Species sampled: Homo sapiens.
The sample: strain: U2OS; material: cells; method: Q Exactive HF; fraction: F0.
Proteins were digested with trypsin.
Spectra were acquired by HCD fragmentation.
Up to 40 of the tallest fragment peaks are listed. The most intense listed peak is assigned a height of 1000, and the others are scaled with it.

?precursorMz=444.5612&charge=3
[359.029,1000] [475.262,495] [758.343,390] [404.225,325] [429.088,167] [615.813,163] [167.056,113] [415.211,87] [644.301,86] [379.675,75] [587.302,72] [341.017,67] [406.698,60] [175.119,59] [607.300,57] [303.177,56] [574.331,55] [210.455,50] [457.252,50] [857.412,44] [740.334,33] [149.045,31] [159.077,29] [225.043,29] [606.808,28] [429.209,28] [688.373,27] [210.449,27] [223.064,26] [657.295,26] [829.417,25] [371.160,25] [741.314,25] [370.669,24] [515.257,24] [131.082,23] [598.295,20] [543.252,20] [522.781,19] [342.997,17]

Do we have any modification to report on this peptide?
No reportable modification.

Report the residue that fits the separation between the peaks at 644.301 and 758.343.
gap=114.042; residue=asparagine (N); residue mass=114.043

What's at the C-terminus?
Arginine, symbol R.

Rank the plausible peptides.
TGERAENVATQR
ID confidence: 99%

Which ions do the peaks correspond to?
y4 = 475.262, b7 = 758.343, y3 = 404.225, y11++ = 615.813, b6 = 644.301, b7++ = 379.675, y10++ = 587.302, y1 = 175.119, y11-NH3++ = 607.300, y2 = 303.177, y5 = 574.331, y4-H2O = 457.252, b8 = 857.412, b7-H2O = 740.334, b2 = 159.077, y11-H2O++ = 606.808, b8++ = 429.209, y6 = 688.373, a8 = 829.417, b7-NH3++ = 371.160, b7-NH3 = 741.314, b7-H2O++ = 370.669, b5 = 515.257, a2 = 131.082, y9++ = 522.781

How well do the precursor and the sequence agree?
Calculated m/z: 444.5603; error: +2.1 ppm.